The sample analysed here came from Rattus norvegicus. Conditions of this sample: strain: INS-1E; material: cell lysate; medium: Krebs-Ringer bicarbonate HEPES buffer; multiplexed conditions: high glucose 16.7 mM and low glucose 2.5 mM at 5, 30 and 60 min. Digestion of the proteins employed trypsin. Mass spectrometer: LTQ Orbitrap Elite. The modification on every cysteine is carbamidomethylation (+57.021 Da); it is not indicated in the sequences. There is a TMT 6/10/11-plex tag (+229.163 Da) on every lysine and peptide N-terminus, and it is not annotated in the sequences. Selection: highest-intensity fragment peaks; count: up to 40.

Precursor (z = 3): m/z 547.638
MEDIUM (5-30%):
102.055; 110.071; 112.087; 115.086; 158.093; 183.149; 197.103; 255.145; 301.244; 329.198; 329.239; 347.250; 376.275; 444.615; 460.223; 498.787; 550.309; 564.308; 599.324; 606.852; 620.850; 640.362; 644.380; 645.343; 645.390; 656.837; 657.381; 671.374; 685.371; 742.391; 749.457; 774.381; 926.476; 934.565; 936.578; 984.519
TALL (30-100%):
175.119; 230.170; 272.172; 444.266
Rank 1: VN(deam)GRPLEMIEPR
Chance of being right: 99%
Modified residues: deamidation on N2
Formula: C68[13C]4H122N19[15N]O21S
Calculated mass: 1639.8919 Da
Intensity explained: 72%
Stretches of unproven order: G3-R4, P5-L6
Fragment matches: {"102.055": "immonium E", "112.087": "immonium R-NH3", "158.093": "y1-NH3", "175.119": "y1", "230.170": "cleaved tag", "255.145": "y2-NH3", "272.172": "y2", "301.244": "a1", "329.198": "b4^2", "329.239": "b1", "444.266": "b2", "498.787": "b7^2", "564.308": "b8^2", "599.324": "y10^2", "620.850": "b9^2", "640.362": "b4-NH3", "645.343": "y5", "656.837": "y11^2", "685.371": "b10^2", "774.381": "y6", "984.519": "y8"}